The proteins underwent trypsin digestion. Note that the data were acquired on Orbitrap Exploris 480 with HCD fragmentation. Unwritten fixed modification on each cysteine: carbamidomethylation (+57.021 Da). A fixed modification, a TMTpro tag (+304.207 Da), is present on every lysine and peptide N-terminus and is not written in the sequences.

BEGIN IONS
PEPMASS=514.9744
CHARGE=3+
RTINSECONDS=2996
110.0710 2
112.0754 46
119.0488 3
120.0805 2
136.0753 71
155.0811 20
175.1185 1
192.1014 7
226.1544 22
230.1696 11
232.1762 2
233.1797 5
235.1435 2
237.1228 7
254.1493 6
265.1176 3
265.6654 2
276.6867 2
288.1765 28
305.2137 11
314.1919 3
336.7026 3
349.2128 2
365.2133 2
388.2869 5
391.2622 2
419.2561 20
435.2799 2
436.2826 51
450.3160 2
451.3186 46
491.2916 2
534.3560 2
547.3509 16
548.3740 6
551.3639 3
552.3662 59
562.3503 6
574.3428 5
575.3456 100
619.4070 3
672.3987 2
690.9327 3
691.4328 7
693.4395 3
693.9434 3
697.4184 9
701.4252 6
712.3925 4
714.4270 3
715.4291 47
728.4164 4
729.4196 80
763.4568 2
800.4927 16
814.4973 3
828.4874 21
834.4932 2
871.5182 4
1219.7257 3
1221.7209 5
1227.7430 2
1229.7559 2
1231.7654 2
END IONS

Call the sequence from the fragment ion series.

The precursor appears at m/z 514.9744 with charge 3+; its neutral mass is 1541.901 Da.

With water plus a proton (19.018) as the starting point, the y ladder from the C-terminus reads:
y1 451.3186: +432.3008 = K(+304.21)
y2 552.3662: +101.0476 = T
y3 715.4291: +163.0629 = Y
y4 814.4973: +99.0682 = V
y5 871.5182: +57.0209 = G
Whole peptide (MH+) minus the last y ion: 671.39 = a stretch of undetermined residues

From these steps alone: [671.39]GVYTK.

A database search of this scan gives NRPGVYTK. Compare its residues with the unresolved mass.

671.39 = (tmtpro)-NRP (calculated 671.404)
Its calculated mass is 1541.918 Da, and the precursor gives 1541.901.

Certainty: probable, 90%
Fragment assignments:
- 136.0753: imm Y
- 155.0811: int. PG
- 237.1228: int. YT-CO
- 254.1493: int. PGV
- 265.1176: int. YT
- 276.6867: y2 2+
- 305.2137: tag ion
- 349.2128: y3-H2O 2+
- 391.2622: a1
- 419.2561: b1
- 451.3186: y1
- 534.3560: y2-H2O
- 552.3662: y2
- 697.4184: y3-H2O
- 715.4291: y3
- 814.4973: y4
- 871.5182: y5